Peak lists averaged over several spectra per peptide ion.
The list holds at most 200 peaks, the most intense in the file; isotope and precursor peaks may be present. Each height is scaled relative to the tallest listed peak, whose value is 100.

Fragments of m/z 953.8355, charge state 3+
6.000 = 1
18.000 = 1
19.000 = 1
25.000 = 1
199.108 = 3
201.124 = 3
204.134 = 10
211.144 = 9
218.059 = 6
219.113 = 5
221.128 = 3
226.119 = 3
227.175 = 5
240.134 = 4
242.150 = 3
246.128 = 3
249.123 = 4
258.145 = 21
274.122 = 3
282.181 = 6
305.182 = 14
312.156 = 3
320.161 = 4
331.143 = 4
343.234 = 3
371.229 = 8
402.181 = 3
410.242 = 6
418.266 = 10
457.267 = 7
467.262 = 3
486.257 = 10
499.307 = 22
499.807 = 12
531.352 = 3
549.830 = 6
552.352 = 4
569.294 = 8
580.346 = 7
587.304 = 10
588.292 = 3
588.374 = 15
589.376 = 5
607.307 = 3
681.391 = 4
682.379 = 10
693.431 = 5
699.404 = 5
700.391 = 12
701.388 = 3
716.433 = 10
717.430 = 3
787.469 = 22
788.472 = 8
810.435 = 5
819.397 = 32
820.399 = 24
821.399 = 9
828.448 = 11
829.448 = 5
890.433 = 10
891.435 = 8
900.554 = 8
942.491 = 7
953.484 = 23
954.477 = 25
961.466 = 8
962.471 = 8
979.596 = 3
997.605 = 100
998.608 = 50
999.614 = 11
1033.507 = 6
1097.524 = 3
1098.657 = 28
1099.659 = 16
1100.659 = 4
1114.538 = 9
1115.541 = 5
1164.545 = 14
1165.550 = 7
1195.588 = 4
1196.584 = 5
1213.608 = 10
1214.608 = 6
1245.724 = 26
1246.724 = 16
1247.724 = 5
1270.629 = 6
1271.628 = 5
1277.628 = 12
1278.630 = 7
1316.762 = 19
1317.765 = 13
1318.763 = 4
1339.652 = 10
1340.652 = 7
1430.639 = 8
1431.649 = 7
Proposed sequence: SGLLDTLQNN(deam)GVGC(cam)IAFTPLAQGLLTGK, probability 95%
PTMs: deamidation on N10 and carbamidomethylation on C14
Monoisotopic mass: 2858.4848 Da
Share of listed intensity explained: 73%
Source protein: L-glyceraldehyde 3-phosphate reductase (gpr, Q46851)
Species: Escherichia coli
Order not shown by the fragments: S1-L3, N10-G11, C14-I15, G27-K28
Ion assignments: y2 at 204.134; y3 at 305.182; y4 at 418.266; y5 at 531.352; y6 at 588.374; y7 at 716.433; y8 at 787.469; y9 at 900.554; y10 at 997.605; y10²⁺ at 499.307; y11 at 1098.657; y11²⁺ at 549.830; y12 at 1245.724; y13 at 1316.762; b3 at 258.145; b4 at 371.229; b5 at 486.257; b6 at 587.304; b7 at 700.391; b8 at 828.448; b9 at 942.491; b11 at 1114.538; b12 at 1213.608; b13 at 1270.629; y4-NH3²⁺ at 201.124; y7-NH3 at 699.404; y10-H2O at 979.596; b3-H2O at 240.134; b6-H2O at 569.294; b7-H2O at 682.379; b8-H2O at 810.435; b12-H2O at 1195.588; b12-NH3 at 1196.584; a4 at 343.234; TP internal at 199.108; PL internal at 211.144; GC(cam) internal at 218.059; AF internal at 219.113; FT-CO internal at 221.128; LL internal at 227.175; LQ internal at 242.150; C(cam)I-CO internal at 246.128; FT internal at 249.123; C(cam)I internal at 274.122; PLA internal at 282.181; AFT internal at 320.161; GC(cam)I internal at 331.143; GC(cam)IA internal at 402.181; PLAQ internal at 410.242; PLAQG internal at 467.262; PLAQGL internal at 580.346; y10²⁺ M+1 at 499.807; y6 M+1 at 589.376; b7 M+1 at 701.388; y7 M+1 at 717.430; y8 M+1 at 788.472; b8 M+1 at 829.448; y10 M+1 at 998.608; y10 M+2 at 999.614; y11 M+1 at 1099.659; y11 M+2 at 1100.659; b11 M+1 at 1115.541; b12 M+1 at 1214.608; y12 M+1 at 1246.724; y12 M+2 at 1247.724; b13 M+1 at 1271.628; y13 M+1 at 1317.765; y13 M+2 at 1318.763

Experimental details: The biological source of the sample is Escherichia coli. Fragmentation by HCD.